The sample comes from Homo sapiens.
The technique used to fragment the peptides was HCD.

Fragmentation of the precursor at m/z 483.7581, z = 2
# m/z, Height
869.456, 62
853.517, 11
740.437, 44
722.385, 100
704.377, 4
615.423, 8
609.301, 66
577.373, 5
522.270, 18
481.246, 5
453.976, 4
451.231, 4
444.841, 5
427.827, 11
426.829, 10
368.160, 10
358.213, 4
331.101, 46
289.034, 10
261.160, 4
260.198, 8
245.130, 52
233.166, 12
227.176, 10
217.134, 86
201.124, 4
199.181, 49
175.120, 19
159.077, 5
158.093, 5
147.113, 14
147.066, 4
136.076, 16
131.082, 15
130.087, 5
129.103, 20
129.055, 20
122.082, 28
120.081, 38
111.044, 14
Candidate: PFLSAFER
Confidence in the match: high, 99%
Modified residues: none
Chemical formula: C46H67N11O12
Calculated monoisotopic mass: 965.4971 Da
Precursor error: +4.7 ppm
Explained intensity: 58%
Cleavages seen: 6 of 7
Protein: E3 SUMO-protein ligase ZBED1 (ZBED1, O96006)
Residues: 483-490
Organism: Homo sapiens
Neutral mass: 965.502 Da
Stretches of unproven order: F6-E7
Explained peaks:
immonium F: 120.081
internal-SA-28: 131.082
y1-17: 158.093
internal-SA: 159.077
y1: 175.120
internal-LS: 201.124
a2: 217.134
internal-FL-28: 233.166
b2: 245.130
internal-FL: 261.160
b3: 358.213
y3: 451.231
y4: 522.270
y5: 609.301
y6-18: 704.377
y6: 722.385
y7: 869.456